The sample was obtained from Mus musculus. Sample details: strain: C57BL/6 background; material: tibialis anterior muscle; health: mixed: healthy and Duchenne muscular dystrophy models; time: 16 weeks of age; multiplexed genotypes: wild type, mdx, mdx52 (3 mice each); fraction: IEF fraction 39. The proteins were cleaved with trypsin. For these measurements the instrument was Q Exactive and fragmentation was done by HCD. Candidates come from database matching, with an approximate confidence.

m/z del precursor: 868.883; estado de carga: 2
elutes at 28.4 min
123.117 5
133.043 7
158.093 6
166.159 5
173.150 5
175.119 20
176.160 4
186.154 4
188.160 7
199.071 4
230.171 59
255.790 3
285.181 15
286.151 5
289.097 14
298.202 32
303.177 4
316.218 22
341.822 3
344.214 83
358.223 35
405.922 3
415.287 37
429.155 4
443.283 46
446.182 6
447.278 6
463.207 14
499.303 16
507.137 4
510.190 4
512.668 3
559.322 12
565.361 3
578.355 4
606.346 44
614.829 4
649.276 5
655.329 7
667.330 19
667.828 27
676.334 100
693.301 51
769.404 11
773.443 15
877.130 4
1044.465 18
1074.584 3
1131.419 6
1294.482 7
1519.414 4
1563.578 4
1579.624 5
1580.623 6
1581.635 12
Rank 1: [+229.1629]-NVYYC[+57.0215]DTEC[+57.0215]QR (confident, 99%)
PTMs: a TMT 6/10/11-plex tag on the N-terminus, carbamidomethylation on C5 and carbamidomethylation on C9
Elemental formula: C69[13C]4H110N19[15N]O25S2
Intensity explained: 54%
Bonds covered: 8 of 10
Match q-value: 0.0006
Protein match: Putative protein MSS51 homolog, mitochondrial (Mss51, Q9D5Z5)
Location: 128-138
Precursor neutral mass: 1735.751 Da
Stretches of unproven order: C5-D6, T7-E8
Marked peaks: {"175.119": "y1", "303.177": "y2", "463.207": "y3", "693.301": "y5", "1131.419": "y8", "1294.482": "y9", "344.214": "b1", "443.283": "b2", "606.346": "b3", "769.404": "b4", "1044.465": "b6", "158.093": "y1-NH3", "286.151": "y2-NH3", "446.182": "y3-NH3", "316.218": "a1", "415.287": "a2", "578.355": "a3", "289.097": "internal-C[+57.0215]Q", "133.043": "imm(C(cam))", "230.171": "whole tag"}